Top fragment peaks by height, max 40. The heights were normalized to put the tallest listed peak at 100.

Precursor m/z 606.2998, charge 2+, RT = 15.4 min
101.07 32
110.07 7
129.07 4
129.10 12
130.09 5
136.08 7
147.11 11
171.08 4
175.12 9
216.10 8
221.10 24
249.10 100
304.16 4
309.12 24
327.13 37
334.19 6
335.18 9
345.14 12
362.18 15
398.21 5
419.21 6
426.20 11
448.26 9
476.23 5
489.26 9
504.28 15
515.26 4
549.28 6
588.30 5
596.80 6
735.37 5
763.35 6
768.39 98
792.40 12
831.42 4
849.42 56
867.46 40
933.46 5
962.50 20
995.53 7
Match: ESQVYTTVER [99%]
Chemical formula: C51H82N14O20; Error: +1.7 ppm; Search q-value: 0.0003; Measured neutral mass: 1210.585 Da
Interpreted peaks: 101.07 imm(Q), 136.08 imm(Y), 175.12 y1, 304.16 y2, 327.13 b3-H2O, 345.14 b3, 426.20 b4-H2O, 489.26 y8-H2O++, 504.28 y4, 588.30 y5-NH3, 768.39 y6, 867.46 y7, 995.53 y8

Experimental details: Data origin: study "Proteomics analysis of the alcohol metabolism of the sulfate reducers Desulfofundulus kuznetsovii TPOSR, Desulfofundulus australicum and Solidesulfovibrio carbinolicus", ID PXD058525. Proteins were proteolysed with trypsin. Fragmentation was carried out by HCD, with Orbitrap Exploris 480 as the instrument.